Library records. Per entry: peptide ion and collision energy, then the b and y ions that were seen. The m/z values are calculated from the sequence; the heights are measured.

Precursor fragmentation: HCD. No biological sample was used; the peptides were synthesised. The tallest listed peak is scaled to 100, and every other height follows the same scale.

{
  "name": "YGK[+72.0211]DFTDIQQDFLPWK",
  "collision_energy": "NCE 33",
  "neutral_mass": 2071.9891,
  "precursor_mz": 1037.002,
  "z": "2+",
  "masses": [147.113, 221.092, 333.192, 421.208, 430.245, 536.235, 543.329, 683.304, 690.397, 805.424, 899.378, 933.483, 1012.462, 1061.542, 1174.625, 1289.652, 1383.606, 1390.700, 1537.769, 1652.796],
  "heights": [7, 6, 19, 41, 100, 18, 14, 5, 10, 4, 5, 5, 4, 12, 7, 13, 3, 12, 8, 6],
  "assignment": ["y1+", "b2+", "y2+", "b3+", "y3+", "b4+", "y4+", "b5+", "y5+", "y6+", "b7+", "y7+", "b8+", "y8+", "y9+", "y10+", "b11+", "y11+", "y12+", "y13+"]
}

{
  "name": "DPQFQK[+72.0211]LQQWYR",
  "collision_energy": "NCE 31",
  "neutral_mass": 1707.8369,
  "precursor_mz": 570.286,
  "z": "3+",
  "masses": [175.119, 213.087, 262.634, 326.664, 338.182, 341.146, 390.693, 408.698, 447.235, 465.240, 488.214, 524.262, 529.269, 593.299, 611.322, 616.273, 652.320, 686.338, 780.379, 797.412, 816.389, 893.463, 929.473, 1057.531, 1093.579, 1185.590, 1221.637],
  "heights": [56, 9, 1, 2, 36, 28, 3, 31, 1, 2, 30, 73, 1, 2, 1, 46, 100, 1, 96, 1, 78, 29, 13, 3, 3, 2, 1],
  "assignment": ["y1+", "b2+", "y3++", "y4++", "y2+", "b3+", "y5++", "b6++", "y6++", "b7++", "b4+", "y3+", "b8++", "b9++", "y8++", "b5+", "y4+", "b10++", "y5+", "y11++", "b6+", "y6+", "b7+", "b8+", "y7+", "b9+", "y8+"]
}

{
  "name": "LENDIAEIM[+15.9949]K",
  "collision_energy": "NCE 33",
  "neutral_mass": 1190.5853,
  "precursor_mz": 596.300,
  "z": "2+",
  "masses": [147.113, 243.134, 294.148, 304.160, 357.177, 407.232, 472.204, 536.275, 607.312, 720.396, 785.368, 835.423, 949.466, 1078.509],
  "heights": [100, 83, 49, 23, 43, 28, 24, 24, 83, 39, 26, 20, 50, 12],
  "assignment": ["y1+", "b2+", "y2+", "y5++", "b3+", "y3+", "b4+", "y4+", "y5+", "y6+", "b7+", "y7+", "y8+", "y9+"]
}

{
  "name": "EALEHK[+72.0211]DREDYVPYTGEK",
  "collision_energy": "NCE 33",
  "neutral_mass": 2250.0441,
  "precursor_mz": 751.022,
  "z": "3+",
  "masses": [147.113, 201.087, 276.155, 314.171, 333.177, 347.674, 434.225, 526.262, 580.273, 597.288, 648.297, 678.825, 694.341, 729.828, 736.339, 779.363, 780.389, 793.409, 827.889, 836.397, 895.416, 904.926, 956.472, 969.447, 1025.990, 1061.508, 1071.499, 1200.542, 1295.586, 1458.650, 1557.718],
  "heights": [31, 37, 9, 9, 27, 12, 31, 4, 5, 9, 25, 11, 100, 29, 18, 24, 5, 7, 8, 31, 52, 52, 15, 33, 19, 3, 3, 3, 5, 10, 14],
  "assignment": ["y1+", "b2+", "y2+", "b3+", "y3+", "y6++", "y4+", "b8++", "b5+", "y5+", "b10++", "y11++", "y6+", "b11++", "y12++", "b12++", "b6+", "y7+", "b13++", "y13++", "b7+", "y14++", "y8+", "y15++", "y16++", "y17++", "y9+", "y10+", "b10+", "b11+", "b12+"]
}

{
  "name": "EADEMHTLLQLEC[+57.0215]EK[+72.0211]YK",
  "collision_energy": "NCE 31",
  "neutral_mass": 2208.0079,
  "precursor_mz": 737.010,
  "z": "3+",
  "masses": [147.113, 201.087, 310.176, 316.114, 510.292, 520.740, 521.250, 576.197, 584.769, 639.335, 713.256, 799.365, 814.304, 817.416, 882.937, 927.388, 1004.971, 1040.472, 1168.530, 1281.614, 1395.719, 1410.657],
  "heights": [62, 39, 72, 10, 100, 8, 12, 2, 24, 70, 10, 6, 44, 4, 10, 51, 6, 66, 70, 7, 2, 5],
  "assignment": ["y1+", "b2+", "y2+", "b3+", "y3+", "b9++", "y7++", "b5+", "b10++", "y4+", "b6+", "y5+", "b7+", "y12++", "y13++", "b8+", "y15++", "b9+", "b10+", "b11+", "y10+", "b12+"]
}

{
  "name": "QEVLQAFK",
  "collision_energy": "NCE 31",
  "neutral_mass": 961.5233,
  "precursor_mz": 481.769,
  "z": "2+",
  "masses": [147.113, 258.108, 294.181, 303.684, 353.218, 357.177, 365.218, 470.261, 493.277, 598.320, 606.361, 669.357, 705.429, 834.472],
  "heights": [100, 20, 44, 1, 7, 7, 65, 3, 42, 2, 86, 3, 66, 13],
  "assignment": ["y1+", "b2+", "y2+", "y5++", "y6++", "b3+", "y3+", "b4+", "y4+", "b5+", "y5+", "b6+", "y6+", "y7+"]
}

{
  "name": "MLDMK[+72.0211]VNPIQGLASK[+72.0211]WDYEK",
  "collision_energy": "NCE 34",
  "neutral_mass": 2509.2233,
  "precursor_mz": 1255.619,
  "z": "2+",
  "masses": [147.113, 245.132, 276.155, 360.159, 439.219, 491.199, 554.246, 691.315, 740.325, 790.384, 904.427, 940.441, 1027.473, 1098.510, 1211.594, 1268.616, 1396.674, 1509.758, 1606.811, 1720.854, 1819.922],
  "heights": [15, 18, 11, 100, 26, 13, 28, 21, 44, 9, 5, 22, 36, 29, 5, 34, 11, 3, 26, 11, 5],
  "assignment": ["y1+", "b2+", "y2+", "b3+", "y3+", "b4+", "y4+", "b5+", "y5+", "b6+", "b7+", "y6+", "y7+", "y8+", "y9+", "y10+", "y11+", "y12+", "y13+", "y14+", "y15+"]
}

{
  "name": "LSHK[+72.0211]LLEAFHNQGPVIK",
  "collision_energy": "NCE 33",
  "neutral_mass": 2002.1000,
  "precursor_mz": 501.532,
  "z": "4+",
  "masses": [147.113, 201.123, 228.663, 260.197, 269.653, 326.195, 338.182, 359.265, 382.737, 446.754, 447.258, 456.318, 489.277, 513.340, 520.288, 538.298, 555.806, 556.311, 601.669, 620.328, 630.679, 641.398, 651.382, 676.870, 681.862, 733.412, 755.441, 764.466, 774.402, 833.470, 892.500, 893.509, 1039.568, 1110.605, 1111.615, 1239.648],
  "heights": [62, 5, 3, 50, 8, 12, 39, 3, 4, 58, 34, 17, 3, 28, 28, 100, 43, 22, 10, 42, 22, 11, 81, 28, 4, 6, 63, 9, 11, 13, 32, 15, 12, 7, 6, 4],
  "assignment": ["y1+", "b2+", "y4++", "y2+", "b4++", "b5++", "b3+", "y3+", "b6++", "y8++", "b7++", "y4+", "y13+++", "y5+", "y9++", "b4+", "y10++", "b9++", "y15+++", "y11++", "y16+++", "y6+", "b5+", "y12++", "b11++", "y13++", "y7+", "b6+", "b13++", "y14++", "y8+", "b7+", "y9+", "y10+", "b9+", "y11+"]
}

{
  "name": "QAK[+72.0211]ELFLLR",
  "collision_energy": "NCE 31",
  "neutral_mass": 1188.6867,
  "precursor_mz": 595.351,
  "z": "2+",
  "masses": [175.119, 200.103, 274.681, 288.203, 400.219, 401.287, 451.753, 495.803, 529.262, 531.321, 548.355, 642.346, 661.440, 790.482, 990.598, 1061.635],
  "heights": [98, 17, 1, 29, 10, 30, 3, 16, 3, 2, 69, 2, 83, 100, 53, 17],
  "assignment": ["y1+", "b2+", "y4++", "y2+", "b3+", "y3+", "b7++", "y7++", "b4+", "y8++", "y4+", "b5+", "y5+", "y6+", "y7+", "y8+"]
}